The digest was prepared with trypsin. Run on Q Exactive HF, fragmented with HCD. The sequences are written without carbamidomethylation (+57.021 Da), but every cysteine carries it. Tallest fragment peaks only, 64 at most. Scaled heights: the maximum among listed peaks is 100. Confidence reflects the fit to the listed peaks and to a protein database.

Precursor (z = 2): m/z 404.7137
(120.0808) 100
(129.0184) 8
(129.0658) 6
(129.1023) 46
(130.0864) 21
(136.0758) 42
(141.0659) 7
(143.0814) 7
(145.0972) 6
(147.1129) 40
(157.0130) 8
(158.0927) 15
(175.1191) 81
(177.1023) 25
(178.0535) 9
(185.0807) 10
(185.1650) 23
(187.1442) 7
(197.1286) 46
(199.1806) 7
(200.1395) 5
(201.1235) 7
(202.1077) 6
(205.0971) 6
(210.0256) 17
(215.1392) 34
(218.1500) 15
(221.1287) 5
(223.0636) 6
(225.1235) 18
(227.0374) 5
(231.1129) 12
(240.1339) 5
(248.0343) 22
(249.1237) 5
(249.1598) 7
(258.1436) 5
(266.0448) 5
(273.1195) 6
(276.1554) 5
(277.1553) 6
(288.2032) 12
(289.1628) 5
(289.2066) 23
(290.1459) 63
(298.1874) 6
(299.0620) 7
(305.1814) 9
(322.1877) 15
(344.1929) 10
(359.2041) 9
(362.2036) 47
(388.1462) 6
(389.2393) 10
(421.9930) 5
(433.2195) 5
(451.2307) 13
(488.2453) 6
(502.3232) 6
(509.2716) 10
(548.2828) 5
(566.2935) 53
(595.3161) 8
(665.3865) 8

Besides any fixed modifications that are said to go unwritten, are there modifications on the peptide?
No, none to report.

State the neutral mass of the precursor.
Evaluating 2 × (m/z − 1.00728) gives 807.413 Da.

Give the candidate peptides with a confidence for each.
#1 ELGFGSAK (99%)

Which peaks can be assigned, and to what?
{"imm(F)": 120.08, "y6": 566.29, "y4": 362.20, "y1-H2O": 129.10, "y1": 147.11, "a2": 215.14, "y1-NH3": 130.09, "b2-H2O": 225.12, "y2": 218.15, "y5": 509.27, "y4-H2O": 344.19, "y3": 305.18, "y2-NH3": 201.12, "y6-H2O": 548.28, "y2-H2O": 200.14}

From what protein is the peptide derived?
Lysyl oxidase homolog 2 (LOXL2, Q9Y4K0), residues 366 to 373.